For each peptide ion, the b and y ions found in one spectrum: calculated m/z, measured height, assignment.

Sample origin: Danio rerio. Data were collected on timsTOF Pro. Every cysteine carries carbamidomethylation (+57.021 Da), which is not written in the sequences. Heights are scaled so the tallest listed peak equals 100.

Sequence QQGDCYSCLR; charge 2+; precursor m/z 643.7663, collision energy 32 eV
257.124	44	b2
288.203	58	y2
429.173	89	b4
448.234	37	y3
535.266	100	y4
589.203	15	b5
698.329	27	y5
858.360	54	y6
973.387	54	y7
1030.408	19	y8
1158.467	59	y9

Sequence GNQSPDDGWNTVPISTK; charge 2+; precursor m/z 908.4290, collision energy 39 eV
248.160	25	y2
300.130	19	b3
335.193	5	y3
387.162	34	b4
484.215	5	b5
545.329	100	y5
644.398	14	y6
714.269	18	b7
745.445	11	y7
859.488	11	y8

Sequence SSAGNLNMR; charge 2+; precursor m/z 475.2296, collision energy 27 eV
246.108	49	b3
303.130	14	b4
306.159	31	y2
417.173	23	b5
420.202	62	y3
530.257	16	b6
533.286	37	y4
644.300	6	b7
647.329	37	y5
704.351	100	y6
775.388	70	y7
862.420	9	y8

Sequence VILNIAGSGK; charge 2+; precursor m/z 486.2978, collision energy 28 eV
213.160	5	b2
291.166	11	y3
326.244	14	b3
348.188	41	y4
419.225	65	y5
440.287	13	b4
532.309	11	y6
553.371	6	b5
646.352	100	y7
759.436	39	y8
872.520	31	y9

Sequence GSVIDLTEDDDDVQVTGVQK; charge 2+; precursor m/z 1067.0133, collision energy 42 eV
244.129	34	b3
275.171	36	y2
357.213	47	b4
374.240	44	y3
431.261	89	y4
472.240	61	b5
532.309	100	y5
585.324	91	b6
631.377	18	y6
686.372	10	b7
759.436	11	y7
815.415	19	b8
858.504	30	y8
930.441	10	b9
973.531	22	y9
1045.468	9	b10
1088.558	43	y10
1318.612	10	y12
1548.702	8	y14

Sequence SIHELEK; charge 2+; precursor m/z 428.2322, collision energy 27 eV
276.155	4	y2
338.182	15	b3
389.239	20	y3
467.225	22	b4
518.282	17	y4
580.309	14	b5
655.341	100	y5
709.352	5	b6
768.425	5	y6

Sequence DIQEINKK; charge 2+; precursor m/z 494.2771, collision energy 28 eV
229.118	52	b2
275.208	20	y2
357.177	32	b3
389.251	72	y3
486.219	34	b4
502.335	45	y4
599.304	51	b5
631.377	100	y5
759.436	91	y6

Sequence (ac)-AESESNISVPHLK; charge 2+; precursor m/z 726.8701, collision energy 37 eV
243.098	10	b2
260.197	7	y2
330.130	8	b3
397.256	12	y3
459.172	19	b4
494.309	100	y4
546.204	12	b5
593.377	10	y5
660.247	6	b6
680.409	15	y6
773.331	12	b7
793.493	12	y7
860.363	5	b8
907.536	9	y8
959.432	2	b9
994.568	27	y9
1123.611	2	y10
1210.643	3	y11
1306.627	3	b12

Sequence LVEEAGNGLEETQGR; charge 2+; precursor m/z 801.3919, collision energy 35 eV
213.160	47	b2
342.202	82	b3
360.199	48	y3
461.247	81	y4
471.245	61	b4
542.282	52	b5
590.289	60	y5
599.304	11	b6
713.346	39	b7
719.332	72	y6
770.368	25	b8
832.416	100	y7
883.452	12	b9
889.437	72	y8
1003.480	53	y9
1012.495	59	b10
1060.502	49	y10
1131.539	36	y11
1260.582	25	y12
1389.624	43	y13

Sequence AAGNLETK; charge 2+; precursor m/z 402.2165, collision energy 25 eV
200.103	28	b3
248.160	7	y2
314.146	9	b4
377.203	24	y3
490.287	44	y4
604.330	27	y5
661.352	100	y6
732.389	39	y7

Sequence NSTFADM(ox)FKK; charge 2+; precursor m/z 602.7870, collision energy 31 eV
275.208	40	y2
303.130	36	b3
422.276	27	y3
450.198	19	b4
569.312	56	y4
636.262	17	b6
684.339	22	y5
755.376	80	y6
783.298	12	b7
902.444	100	y7
1003.492	23	y8
1058.461	8	b9
1090.524	9	y9

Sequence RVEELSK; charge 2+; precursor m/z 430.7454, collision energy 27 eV
234.145	30	y2
256.177	18	b2
347.229	39	y3
385.219	100	b3
476.271	11	y4
514.262	69	b4
605.314	6	y5
627.346	56	b5
704.383	12	y6
714.378	24	b6

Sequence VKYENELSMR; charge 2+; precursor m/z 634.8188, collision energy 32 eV
228.171	5	b2
306.159	3	y2
391.234	16	b3
393.191	17	y3
506.276	15	y4
520.277	6	b4
634.320	2	b5
635.318	55	y5
749.361	36	y6
763.362	6	b6
876.446	3	b7
878.404	36	y7
963.478	1	b8
1041.467	100	y8
1094.519	2	b9
1169.562	2	y9

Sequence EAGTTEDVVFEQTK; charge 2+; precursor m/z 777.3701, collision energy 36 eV
248.160	36	y2
258.108	25	b3
359.156	60	b4
376.219	24	y3
460.204	39	b5
505.262	65	y4
589.246	40	b6
652.330	100	y5
704.273	42	b7
751.398	92	y6
803.342	31	b8
850.467	54	y7
902.410	13	b9
965.494	48	y8
1049.479	14	b10
1094.536	8	y9
1178.521	8	b11
1195.584	6	y10
1353.653	24	y12